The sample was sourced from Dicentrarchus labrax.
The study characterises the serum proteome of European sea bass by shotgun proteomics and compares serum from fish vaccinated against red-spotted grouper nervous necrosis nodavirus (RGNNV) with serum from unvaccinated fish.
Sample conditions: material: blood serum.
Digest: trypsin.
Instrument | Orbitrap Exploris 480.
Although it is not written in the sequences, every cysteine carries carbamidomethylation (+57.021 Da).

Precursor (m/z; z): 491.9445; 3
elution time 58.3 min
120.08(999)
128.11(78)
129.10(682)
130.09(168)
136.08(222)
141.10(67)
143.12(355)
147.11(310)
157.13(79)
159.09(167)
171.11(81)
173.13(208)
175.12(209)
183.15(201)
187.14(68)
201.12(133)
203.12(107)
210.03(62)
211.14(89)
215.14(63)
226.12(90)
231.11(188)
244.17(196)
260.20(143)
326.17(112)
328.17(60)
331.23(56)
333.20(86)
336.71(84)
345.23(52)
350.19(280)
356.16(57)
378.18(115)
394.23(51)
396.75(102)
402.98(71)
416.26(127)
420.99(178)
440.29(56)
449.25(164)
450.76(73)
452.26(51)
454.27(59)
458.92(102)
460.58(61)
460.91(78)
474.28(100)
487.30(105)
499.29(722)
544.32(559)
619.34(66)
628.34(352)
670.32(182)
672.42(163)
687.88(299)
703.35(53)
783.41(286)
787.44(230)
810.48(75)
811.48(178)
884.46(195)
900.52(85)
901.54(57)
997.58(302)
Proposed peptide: VFT[-18.0106]FPLDKGAAAVR, probability 85%
Modifications: dehydration on T3 | Theoretical neutral mass: 1472.8140 Da | Explained intensity: 40% | Bonds covered: 10 of 13 | From protein: Pentraxin family member (LOC127373085, A0A8C4HUZ1) | Position in protein: 25-38 | Organism: Dicentrarchus labrax | Neutral mass: 1472.812 Da
Fragment annotation:
y(1) 175.12
y(3) 345.23
y(4) 416.26
y(5) 487.30
y(6) 544.32
y(7) 672.42
y(7)²⁺ 336.71
y(8) 787.44
y(8)²⁺ 394.23
y(9) 900.52
y(9)²⁺ 450.76
y(10) 997.58
y(10)²⁺ 499.29
y(13)²⁺ 687.88
y(13)³⁺ 458.92
internal-PLD 326.17
internal-FT[-18.0106]F 378.18
internal-PLDK 454.27
imm(F) 120.08